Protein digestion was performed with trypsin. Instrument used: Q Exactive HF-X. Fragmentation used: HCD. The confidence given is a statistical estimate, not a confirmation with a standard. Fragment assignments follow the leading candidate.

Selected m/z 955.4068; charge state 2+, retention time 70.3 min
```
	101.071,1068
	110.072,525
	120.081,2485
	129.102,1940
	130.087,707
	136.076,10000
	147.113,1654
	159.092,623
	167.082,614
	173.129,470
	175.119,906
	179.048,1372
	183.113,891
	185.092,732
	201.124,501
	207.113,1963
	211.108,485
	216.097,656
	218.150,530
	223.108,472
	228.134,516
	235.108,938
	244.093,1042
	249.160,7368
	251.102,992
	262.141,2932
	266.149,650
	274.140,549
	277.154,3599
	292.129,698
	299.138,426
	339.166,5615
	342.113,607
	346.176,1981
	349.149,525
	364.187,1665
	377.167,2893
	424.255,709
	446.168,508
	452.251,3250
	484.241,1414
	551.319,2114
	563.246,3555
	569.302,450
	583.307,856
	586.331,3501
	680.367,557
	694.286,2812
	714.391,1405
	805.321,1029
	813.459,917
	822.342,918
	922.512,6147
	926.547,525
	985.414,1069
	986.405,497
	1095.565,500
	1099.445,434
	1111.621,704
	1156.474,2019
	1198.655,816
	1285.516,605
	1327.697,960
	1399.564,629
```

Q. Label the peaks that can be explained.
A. {"y1+ +K": 147.113, "y2+ +D": 262.141, "y3+ +D": 377.167, "y4+ +W": 563.246, "y5+ +M": 694.286, "y6+ +Q": 822.342, "y7+ +Y": 985.414, "y8+ +N": 1099.445, "y9+ +G": 1156.474, "y10+ +E": 1285.516, "y11+ +N": 1399.564, "b2+ +IY": 277.154, "b3+ +S": 364.187, "y1-H2O+": 129.102, "y1-NH3+": 130.087, "y6-NH3+": 805.321, "b3-H2O+": 346.176, "a2+": 249.160, "int SF-CO": 207.113, "int NE-CO": 216.097, "int YS-CO": 223.108, "int SF": 235.108, "int NE": 244.093, "int YS": 251.102, "int YQ": 292.129, "int SFN": 349.149, "imm Q": 101.071, "imm F": 120.081, "imm Y": 136.076, "imm W": 159.092}

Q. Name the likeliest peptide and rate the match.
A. IYSFNEGNYQMWDDK
Conf.: firm, 99%

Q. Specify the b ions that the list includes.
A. b2 and b3.

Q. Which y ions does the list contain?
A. y1, y2, y3, y4, y5, y6, y7, y8, y9, y10 and y11.

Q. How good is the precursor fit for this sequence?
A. Error +0.1 ppm vs. calculated m/z 955.4067.